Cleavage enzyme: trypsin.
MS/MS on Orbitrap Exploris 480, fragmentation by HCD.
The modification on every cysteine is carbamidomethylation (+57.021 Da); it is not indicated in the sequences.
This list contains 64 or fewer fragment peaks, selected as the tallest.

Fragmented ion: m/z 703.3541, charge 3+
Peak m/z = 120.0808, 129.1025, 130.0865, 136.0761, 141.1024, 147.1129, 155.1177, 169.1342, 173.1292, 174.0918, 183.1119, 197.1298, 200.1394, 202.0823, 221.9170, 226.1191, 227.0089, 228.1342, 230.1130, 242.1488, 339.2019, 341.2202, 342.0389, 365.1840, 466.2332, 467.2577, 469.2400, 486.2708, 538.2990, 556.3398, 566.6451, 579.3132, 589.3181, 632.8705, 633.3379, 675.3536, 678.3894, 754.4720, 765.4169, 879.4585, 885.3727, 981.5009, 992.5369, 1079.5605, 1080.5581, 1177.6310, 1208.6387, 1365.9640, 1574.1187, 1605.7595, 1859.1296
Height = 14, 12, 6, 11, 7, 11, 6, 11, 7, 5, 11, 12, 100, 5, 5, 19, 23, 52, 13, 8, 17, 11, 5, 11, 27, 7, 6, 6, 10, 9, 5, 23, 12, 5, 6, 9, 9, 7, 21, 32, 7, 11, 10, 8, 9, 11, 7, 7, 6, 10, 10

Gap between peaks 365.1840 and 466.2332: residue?
Observed difference: 101.0492. Matching residue: threonine (T). Residue mass: 101.0477.

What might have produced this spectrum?
NIITEGNGTESLNSVITSMK
P(correct): 0.99

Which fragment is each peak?
y1+ 147.1129
y3+ 365.1840
y4+ 466.2332
y5+ 579.3132
y6+ 678.3894
y7+ 765.4169
y8+ 879.4585
y9+ 992.5369
y10+ 1079.5605
y11+ 1208.6387
b2+ 228.1342
b3+ 341.2202
y1-H2O+ 129.1025
y1-NH3+ 130.0865
y3-H2O++ 174.0918
a2+ 200.1394
int. NS 202.0823
y10+ iso1 1080.5581

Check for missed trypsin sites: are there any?
No site was missed.

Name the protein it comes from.
Remodeling and spacing factor 1 (RSF1, Q96T23), residues 479 to 498.

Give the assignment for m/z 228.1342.
It is b2+ at m/z 228.1342: the first 2 residues (NI), charge 1+.

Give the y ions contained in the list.
y1, y3, y4, y5, y6, y7, y8, y9, y10 and y11.